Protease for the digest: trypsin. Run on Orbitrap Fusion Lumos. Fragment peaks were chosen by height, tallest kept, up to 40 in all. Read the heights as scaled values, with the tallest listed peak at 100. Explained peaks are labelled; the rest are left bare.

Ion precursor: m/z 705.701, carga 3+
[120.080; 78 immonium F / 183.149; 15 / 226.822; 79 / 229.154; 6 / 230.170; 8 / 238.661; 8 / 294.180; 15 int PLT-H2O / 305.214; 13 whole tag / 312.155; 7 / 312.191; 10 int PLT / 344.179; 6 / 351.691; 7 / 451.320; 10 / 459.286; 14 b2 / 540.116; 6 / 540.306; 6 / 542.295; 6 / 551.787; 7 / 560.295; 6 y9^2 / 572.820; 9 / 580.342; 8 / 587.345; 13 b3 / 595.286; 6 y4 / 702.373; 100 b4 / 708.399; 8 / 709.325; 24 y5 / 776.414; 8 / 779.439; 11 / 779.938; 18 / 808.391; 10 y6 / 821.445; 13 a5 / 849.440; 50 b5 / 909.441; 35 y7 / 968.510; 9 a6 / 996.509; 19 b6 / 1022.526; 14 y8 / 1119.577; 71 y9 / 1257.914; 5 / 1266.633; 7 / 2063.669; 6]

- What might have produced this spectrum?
  - [TMTpro]-PGQDFFPLTVNYQER | almost certain

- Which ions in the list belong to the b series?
  b2, b3, b4, b5 and b6.

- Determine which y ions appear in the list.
  y4, y5, y6, y7, y8 and y9.

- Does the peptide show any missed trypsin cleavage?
  None were missed.

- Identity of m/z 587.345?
  The ion b3 accounts for m/z 587.345: the first 3 residues (PGQ), charge 1+.